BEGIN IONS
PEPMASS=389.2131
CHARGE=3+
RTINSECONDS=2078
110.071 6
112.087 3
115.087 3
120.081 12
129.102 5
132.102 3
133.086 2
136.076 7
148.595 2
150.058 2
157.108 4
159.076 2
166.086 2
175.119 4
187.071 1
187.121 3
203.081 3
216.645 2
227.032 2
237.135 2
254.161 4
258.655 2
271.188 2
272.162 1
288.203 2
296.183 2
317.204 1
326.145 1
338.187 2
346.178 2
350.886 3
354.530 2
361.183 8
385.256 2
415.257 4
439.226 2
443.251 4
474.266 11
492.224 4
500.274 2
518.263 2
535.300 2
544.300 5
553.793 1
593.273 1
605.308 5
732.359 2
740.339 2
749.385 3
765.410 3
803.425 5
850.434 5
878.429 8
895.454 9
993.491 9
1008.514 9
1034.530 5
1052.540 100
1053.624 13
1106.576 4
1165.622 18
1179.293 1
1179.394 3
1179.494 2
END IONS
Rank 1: RRFTMGERI
ID confidence: very high
Next best: n/a
Elemental formula: C49H84N18O13S
Error: -1.0 ppm
Backbone bonds with an ion: 6 of 8
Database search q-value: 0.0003
Source protein: Class E basic helix-loop-helix protein 40 (BHLHE40, O14503)
Observed mass: 1164.617 Da
What each peak is:
1165.622 precursor
120.081 immonium F
474.266 y4
878.429 b7
544.300 b4-NH3
850.434 a7
1034.530 b8
605.308 y5
157.108 b2++
443.251 b3-NH3
132.102 y1
749.385 b6
112.087 immonium R-NH3
296.183 b2-NH3
288.203 y2
148.595 b2-NH3++
732.359 b6-NH3
272.162 b4-H2O++

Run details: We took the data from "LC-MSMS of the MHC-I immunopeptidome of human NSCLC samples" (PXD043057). Organism: Homo sapiens. Conditions of this sample: material: lung tumor tissue; clinical group: non-small cell lung carcinoma; extract: MHC class I immunoprecipitation (W6/32), eluted peptides. Protease treatment was omitted before the peptides were measured. Acquired on orbitrap.